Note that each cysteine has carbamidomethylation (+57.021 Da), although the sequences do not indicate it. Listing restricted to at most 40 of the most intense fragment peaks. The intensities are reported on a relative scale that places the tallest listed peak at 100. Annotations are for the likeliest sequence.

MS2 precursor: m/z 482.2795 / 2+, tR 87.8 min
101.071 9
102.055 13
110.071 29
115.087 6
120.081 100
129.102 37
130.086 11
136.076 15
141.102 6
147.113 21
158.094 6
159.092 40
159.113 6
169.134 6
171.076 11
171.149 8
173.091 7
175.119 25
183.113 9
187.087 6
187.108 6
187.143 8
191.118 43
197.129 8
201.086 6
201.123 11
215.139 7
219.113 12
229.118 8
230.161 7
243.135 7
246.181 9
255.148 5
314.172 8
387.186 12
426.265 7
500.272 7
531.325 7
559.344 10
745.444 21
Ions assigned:
147.113 → y1
246.181 → y2
559.344 → y5
745.444 → y7
219.113 → b2
129.102 → y1-H2O
130.086 → y1-NH3
191.118 → a2
314.172 → int AEL
387.186 → int SVAE
102.055 → imm E
120.081 → imm F
Top hit: AFSVAELVK 0.98
PTMs: none | Chemical formula: C45H74N10O13 | Share of listed intensity explained: 51% | Bonds covered: 4 of 8 | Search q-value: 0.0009 | From protein: Glutathione-dependent peroxiredoxin (Rmet_3122, Q1LIN2) | Protein positions: 30-38 | Protein's organism: Cupriavidus metallidurans

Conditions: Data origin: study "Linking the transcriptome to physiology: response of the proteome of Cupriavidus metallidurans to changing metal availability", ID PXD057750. The sample analysed here came from Cupriavidus metallidurans CH34. Experimental condition: medium: Tris-buffered mineral salt medium with sodium gluconate. Protease for the digest: trypsin. Instrument: Orbitrap Exploris 480, HCD.